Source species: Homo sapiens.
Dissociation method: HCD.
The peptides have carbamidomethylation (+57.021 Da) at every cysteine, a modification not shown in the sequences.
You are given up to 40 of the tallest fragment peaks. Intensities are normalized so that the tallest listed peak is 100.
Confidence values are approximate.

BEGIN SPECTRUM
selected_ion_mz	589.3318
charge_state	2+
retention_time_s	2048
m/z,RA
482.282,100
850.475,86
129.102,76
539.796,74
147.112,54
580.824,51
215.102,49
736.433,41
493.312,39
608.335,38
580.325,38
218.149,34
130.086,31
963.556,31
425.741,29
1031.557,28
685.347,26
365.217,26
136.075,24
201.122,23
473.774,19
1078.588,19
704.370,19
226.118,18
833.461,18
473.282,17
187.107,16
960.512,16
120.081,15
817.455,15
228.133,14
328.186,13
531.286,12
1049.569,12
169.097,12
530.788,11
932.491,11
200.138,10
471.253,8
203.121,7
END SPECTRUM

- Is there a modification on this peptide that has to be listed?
  No, there is none to report.

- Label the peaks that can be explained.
  y1 (147.112), y2 (218.149), y3 (365.217), y4 (493.312), y5 (608.335), y6 (736.433), y7 (850.475), y7^2+ (425.741), y8 (963.556), y8^2+ (482.282), y9 (1078.588), y9^2+ (539.796), b2 (215.102), b3 (328.186), b6 (685.347), b8 (960.512), b9 (1031.557), y1-H2O (129.102), y1-NH3 (130.086), y2-H2O (200.138), y2-NH3 (201.122), y8-H2O^2+ (473.282), y8-NH3^2+ (473.774), y9-H2O^2+ (530.788), y9-NH3^2+ (531.286), a2 (187.107), p-H2O^2+ (580.325), p-NH3^2+ (580.824), internal IN (228.133), internal DINK (471.253), immonium F (120.081)

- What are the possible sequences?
  VDINKDKFAK (prob. 99%)

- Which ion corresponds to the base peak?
  You are looking at y8^2+ at m/z 482.282, which corresponds to the last 8 residues (INKDKFAK), charge 2+.

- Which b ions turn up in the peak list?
  b2, b3, b6, b8 and b9.